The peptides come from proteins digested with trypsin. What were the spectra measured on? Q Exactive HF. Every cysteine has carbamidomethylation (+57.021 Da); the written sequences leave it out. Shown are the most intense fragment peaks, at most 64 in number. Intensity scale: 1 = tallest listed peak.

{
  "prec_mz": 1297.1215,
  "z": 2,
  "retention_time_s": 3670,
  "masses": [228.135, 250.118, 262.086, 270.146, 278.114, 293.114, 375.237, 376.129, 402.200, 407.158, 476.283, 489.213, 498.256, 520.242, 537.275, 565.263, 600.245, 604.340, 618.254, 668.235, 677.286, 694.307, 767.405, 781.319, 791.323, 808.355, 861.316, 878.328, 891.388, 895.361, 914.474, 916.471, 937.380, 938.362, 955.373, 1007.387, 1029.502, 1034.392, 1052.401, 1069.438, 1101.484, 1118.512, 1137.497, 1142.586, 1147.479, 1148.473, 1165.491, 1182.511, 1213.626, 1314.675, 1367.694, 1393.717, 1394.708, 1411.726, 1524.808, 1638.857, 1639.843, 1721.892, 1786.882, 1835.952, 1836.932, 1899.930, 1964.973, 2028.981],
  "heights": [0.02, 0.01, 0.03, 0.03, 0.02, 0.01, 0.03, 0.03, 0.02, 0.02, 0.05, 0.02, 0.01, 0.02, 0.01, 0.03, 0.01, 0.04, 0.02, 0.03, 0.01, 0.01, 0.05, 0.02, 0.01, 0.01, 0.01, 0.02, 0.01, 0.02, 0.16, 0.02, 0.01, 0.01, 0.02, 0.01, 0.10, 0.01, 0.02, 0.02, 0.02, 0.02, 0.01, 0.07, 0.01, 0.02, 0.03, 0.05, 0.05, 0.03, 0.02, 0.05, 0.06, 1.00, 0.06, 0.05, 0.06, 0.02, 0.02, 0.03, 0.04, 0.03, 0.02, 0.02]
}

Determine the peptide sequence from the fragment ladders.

Precursor m/z 1297.1215 at 2+ works out to 2592.228 Da neutral mass.

y series (read from the C-terminus; start 19.018, water plus a proton):
y 375.237: +356.219 = an unread stretch
y 476.283: +101.046 = T
y 604.340: +128.057 = Q
y 767.405: +163.065 = Y
y 914.474: +147.069 = F
y 1029.502: +115.028 = D
y 1142.586: +113.084 = L/I
y 1213.626: +71.040 = A
y 1314.675: +101.049 = T
y 1411.726: +97.051 = P
y 1524.808: +113.082 = L/I
y 1638.857: +114.049 = N
y 1899.930: +261.073 = a gap, perhaps C(+57.02) + T, or M(+15.99) + N
y 2028.981: +129.051 = E
Intact peptide (MH+) less the final y ion: 564.25 = an unread stretch

b series, reading in from the N-terminus, initial value a proton (1.007):
b 402.200: +401.193 = an unread stretch
b 565.263: +163.063 = Y
b 694.307: +129.044 = E
b 808.355: +114.048 = N
b 1069.438: +261.083 = a gap, perhaps C(+57.02) + T, or M(+15.99) + N
b 1182.511: +113.073 = L/I

From b 808.355, y 1638.857 and the neutral mass: 147.03 = M(+15.99)

Together the steps give [gap 401.193]YENM[+15.9949]NLPTALDFYQT[gap 356.219], with each open stretch written as its mass. Each L may be isoleucine.

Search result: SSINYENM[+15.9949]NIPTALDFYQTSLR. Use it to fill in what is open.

401.193 = SSIN (calculated 401.191)
356.219 = SLR (calculated 356.217)
The peptide's calculated mass is 2592.217 Da.

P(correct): 99%
Labelled peaks:
mz,ion
228.135,int IN
250.118,int NY-CO
262.086,int NM[+15.9949]
270.146,b(3)-H2O
278.114,int NY
293.114,int YE
375.237,y(3)
376.129,int NM[+15.9949]N
402.200,b(4)
407.158,int NYE
476.283,y(4)
489.213,int NM[+15.9949]NI
498.256,int PTALD
520.242,int INYE
565.263,b(5)
604.340,y(5)
677.286,b(6)-NH3
694.307,b(6)
767.405,y(6)
791.323,b(7)-NH3
808.355,b(7)
891.388,b(8)-CH4SO
914.474,y(7)
937.380,b(8)-H2O
938.362,b(8)-NH3
1029.502,y(8)
1052.401,b(9)-NH3
1069.438,b(9)
1118.512,b(10)-CH4SO
1142.586,y(9)
1165.491,b(10)-NH3
1182.511,b(10)
1213.626,y(10)
1314.675,y(11)
1393.717,y(12)-H2O
1394.708,y(12)-NH3
1411.726,y(12)
1524.808,y(13)
1638.857,y(14)
1721.892,y(15)-CH4SO
1899.930,y(16)
1964.973,y(17)-CH4SO
2028.981,y(17)